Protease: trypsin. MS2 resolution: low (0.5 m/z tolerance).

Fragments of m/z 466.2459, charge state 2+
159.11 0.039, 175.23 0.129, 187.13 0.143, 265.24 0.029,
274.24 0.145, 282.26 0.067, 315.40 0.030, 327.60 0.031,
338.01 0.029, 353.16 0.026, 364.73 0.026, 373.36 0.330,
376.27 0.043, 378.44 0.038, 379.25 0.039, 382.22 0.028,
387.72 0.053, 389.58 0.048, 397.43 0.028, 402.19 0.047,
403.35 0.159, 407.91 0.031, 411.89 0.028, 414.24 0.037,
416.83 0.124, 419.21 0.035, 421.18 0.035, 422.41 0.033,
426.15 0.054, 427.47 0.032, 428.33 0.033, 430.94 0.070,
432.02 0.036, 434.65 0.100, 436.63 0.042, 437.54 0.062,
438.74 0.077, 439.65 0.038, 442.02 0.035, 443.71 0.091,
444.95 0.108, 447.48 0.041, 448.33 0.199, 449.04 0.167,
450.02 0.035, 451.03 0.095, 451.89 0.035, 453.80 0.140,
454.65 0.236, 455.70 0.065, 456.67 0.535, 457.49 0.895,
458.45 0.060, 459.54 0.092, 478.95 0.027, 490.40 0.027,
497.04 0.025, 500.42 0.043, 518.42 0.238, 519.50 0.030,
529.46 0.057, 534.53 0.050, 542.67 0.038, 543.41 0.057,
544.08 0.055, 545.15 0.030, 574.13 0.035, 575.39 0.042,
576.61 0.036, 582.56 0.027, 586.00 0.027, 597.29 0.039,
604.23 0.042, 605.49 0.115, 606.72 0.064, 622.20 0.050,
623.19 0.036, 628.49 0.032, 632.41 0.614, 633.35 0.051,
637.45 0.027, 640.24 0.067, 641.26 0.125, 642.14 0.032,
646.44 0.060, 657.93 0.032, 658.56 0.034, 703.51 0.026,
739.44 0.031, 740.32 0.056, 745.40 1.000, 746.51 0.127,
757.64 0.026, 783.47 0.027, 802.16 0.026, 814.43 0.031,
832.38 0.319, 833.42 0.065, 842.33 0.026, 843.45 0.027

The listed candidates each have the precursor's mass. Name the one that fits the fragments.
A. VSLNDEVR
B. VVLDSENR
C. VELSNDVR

A. Matched b and y ions stand at 14 for A, 5 for B and 9 for C.

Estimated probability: 0.99
Identified fragments: y1 (175.23), b2 (187.13), y2 (274.24), b3-H2O (282.26), y6^2+ (373.36), y3 (403.35), b4 (414.24), y7^2+ (416.83), precursor-H2O^2+ (457.49), y4 (518.42), y4 iso1 (519.50), y5 (632.41), y5 iso1 (633.35), b6-NH3 (641.26), b6-NH3 iso1 (642.14), b7-H2O (739.44), y6 (745.40), y6 iso1 (746.51), y7-H2O (814.43), y7 (832.38), y7 iso1 (833.42)